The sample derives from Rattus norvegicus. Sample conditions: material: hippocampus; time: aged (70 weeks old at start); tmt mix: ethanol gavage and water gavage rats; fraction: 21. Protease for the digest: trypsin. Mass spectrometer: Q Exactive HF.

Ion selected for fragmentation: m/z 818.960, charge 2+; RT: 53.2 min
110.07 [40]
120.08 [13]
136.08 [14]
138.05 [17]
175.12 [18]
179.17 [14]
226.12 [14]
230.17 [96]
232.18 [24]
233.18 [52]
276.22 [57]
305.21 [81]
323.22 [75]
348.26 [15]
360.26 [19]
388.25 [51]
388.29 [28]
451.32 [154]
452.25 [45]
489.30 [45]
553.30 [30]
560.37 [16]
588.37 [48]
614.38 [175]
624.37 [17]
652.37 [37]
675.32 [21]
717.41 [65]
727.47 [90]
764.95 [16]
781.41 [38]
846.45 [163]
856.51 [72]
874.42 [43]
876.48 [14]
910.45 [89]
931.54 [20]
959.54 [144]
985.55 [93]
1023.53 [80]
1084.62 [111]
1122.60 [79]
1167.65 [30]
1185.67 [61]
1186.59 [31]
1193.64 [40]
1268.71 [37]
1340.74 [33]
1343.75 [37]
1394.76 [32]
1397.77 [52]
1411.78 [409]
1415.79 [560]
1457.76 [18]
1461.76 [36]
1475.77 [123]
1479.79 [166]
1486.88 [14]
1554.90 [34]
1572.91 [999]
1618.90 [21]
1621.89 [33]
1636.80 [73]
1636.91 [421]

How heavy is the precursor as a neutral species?
The calculation (m/z − 1.00728) × 2 returns 1635.905 Da.

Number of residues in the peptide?
Residue count: 8.

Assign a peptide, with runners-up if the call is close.
[+304.2071]-M[+15.9949]TVEEIYK[+304.2071]
Confidence: 99%

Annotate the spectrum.
precursor at 1636.91, y2 at 614.38, b5-CH4SO at 846.45, y1 at 451.32, b6-CH4SO at 959.54, y6 at 1084.62, y5 at 985.55, y3 at 727.47, b5 at 910.45, tag ion at 305.21, b6 at 1023.53, b7-CH4SO at 1122.60, y4 at 856.51, b4-CH4SO at 717.41, y7 at 1185.67, b3-CH4SO at 588.37, b1 at 452.25, b2-CH4SO at 489.30, b4 at 781.41, b3 at 652.37, b7 at 1186.59, b2 at 553.30, a3 at 624.37, Imm-Y at 136.08

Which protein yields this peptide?
Flotillin-1 (Flot1, Q9Z1E1), residues 115 to 122 (not unique: other genes encoding it, 1).

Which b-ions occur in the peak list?
b1, b2, b3, b4, b5, b6 and b7.